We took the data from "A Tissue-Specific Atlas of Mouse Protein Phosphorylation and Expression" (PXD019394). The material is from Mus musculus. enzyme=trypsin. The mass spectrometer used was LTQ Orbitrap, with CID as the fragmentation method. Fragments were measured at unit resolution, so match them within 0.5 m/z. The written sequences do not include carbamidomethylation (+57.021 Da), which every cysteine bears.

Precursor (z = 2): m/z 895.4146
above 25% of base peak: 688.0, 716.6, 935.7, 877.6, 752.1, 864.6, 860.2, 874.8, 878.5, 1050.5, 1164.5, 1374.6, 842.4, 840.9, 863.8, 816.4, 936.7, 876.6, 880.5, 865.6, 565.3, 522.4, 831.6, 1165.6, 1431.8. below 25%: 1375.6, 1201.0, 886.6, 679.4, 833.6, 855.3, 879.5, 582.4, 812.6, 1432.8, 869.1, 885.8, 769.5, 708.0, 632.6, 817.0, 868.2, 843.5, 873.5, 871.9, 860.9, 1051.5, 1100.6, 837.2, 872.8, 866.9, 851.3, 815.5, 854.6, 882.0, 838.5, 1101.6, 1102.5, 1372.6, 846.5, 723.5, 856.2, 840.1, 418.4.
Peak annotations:
y4 418.4
y8 864.6
y9 935.7
y10 1050.5
y11 1164.5
y13 1374.6
y13 2+ 688.0
y14 1431.8
y14 2+ 716.6
y15 2+ 752.1
y16 2+ 816.4
y17 2+ 860.2
b9 855.3
b14 1372.6
y8-H2O 846.5
b8-NH3 723.5
b9-NH3 838.5
parent-H2O 2+ 886.6
b9 13C 856.2
y8 13C 865.6
y9 13C 936.7
y10 13C 1051.5
y11 13C 1165.6
y13 13C 1375.6
y14 13C 1432.8
Ranked matches:
1) ASEAGPLNDAGM(+15.99)ELSSPK | firm
PTMs: oxidation on M12; Chemical formula: C73H120N20O30S; Calculated monoisotopic mass: 1788.8200 Da; Mass error: -3.0 ppm; Share of listed intensity explained: 50%; From protein: Golgb1 protein (Golgb1, B2RWW2); Residues: 649-666; Taxon: Mus musculus; Order not fixed by the main ion series: P6-L7, G11-L14, S15-K18